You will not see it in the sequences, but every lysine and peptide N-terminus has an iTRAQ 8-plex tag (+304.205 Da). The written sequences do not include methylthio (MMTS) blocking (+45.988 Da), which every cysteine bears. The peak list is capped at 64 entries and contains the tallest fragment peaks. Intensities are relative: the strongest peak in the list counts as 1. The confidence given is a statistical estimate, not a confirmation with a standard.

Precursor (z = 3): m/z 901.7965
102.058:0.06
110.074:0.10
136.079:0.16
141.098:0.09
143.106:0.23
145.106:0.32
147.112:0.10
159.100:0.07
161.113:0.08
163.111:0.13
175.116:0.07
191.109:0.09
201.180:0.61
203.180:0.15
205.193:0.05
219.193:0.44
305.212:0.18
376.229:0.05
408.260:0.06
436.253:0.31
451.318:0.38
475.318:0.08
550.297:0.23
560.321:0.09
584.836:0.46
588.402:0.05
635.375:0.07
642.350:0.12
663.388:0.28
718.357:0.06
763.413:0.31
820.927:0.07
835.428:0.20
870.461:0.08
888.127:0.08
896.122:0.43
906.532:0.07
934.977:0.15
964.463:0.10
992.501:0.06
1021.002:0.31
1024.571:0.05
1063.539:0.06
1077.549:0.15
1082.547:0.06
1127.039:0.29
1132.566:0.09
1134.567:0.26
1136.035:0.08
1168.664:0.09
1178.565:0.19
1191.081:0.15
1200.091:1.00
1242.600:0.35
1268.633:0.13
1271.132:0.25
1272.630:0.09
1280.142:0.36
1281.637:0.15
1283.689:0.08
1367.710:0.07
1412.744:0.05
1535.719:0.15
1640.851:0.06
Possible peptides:
* MNLGDEVDLEDYVSRPDK [secure, 99%]
Mods: only the fixed ones; Molecular formula: C102[13C]14H187N29[15N]2O40S; Theoretical neutral mass: 2702.3683 Da; Mass error: -0.2 ppm; Explained intensity: 48%; Bonds covered: 14 of 17; Observed mass: 2702.368 Da
Matched peaks: Imm-Y = 136.079; tag ion = 305.212; a1 = 408.260; b1 = 436.253; y1 = 451.318; b2 = 550.297; y7++ = 584.836; y8++ = 642.350; b3 = 663.388; y10++ = 763.413; y11++ = 820.927; b5 = 835.428; y12++ = 870.461; prec-NH3+++ = 896.122; y5 = 906.532; y13++ = 934.977; b6 = 964.463; y14++ = 992.501; b15++ = 1021.002; b7 = 1063.539; y16++ = 1077.549; b17++ = 1127.039; y17++ = 1134.567; y7 = 1168.664; b8 = 1178.565; y8 = 1283.689; y9 = 1412.744; b11 = 1535.719; y11 = 1640.851

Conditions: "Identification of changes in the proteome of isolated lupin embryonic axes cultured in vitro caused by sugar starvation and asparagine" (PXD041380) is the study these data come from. The study's record names Lupinus albus and Lupinus mutabilis. The study asks how sugar starvation and asparagine feeding change the proteome of lupin embryonic axes, with a focus on lipid breakdown, peroxisomes and autophagy. Embryonic axes of white lupin and Andean lupin were isolated from imbibed seeds and cultured for 96 h in the dark on Heller medium with or without 60 mM sucrose, each with or without 35 mM asparagine. Proteins were compared by multiplexed iTRAQ labelling in three independent experiments. Recorded for this sample: material: embryonic axes; time: 96 h in vitro culture; medium: Heller medium. Proteolytic enzyme: trypsin. Run on Q Exactive.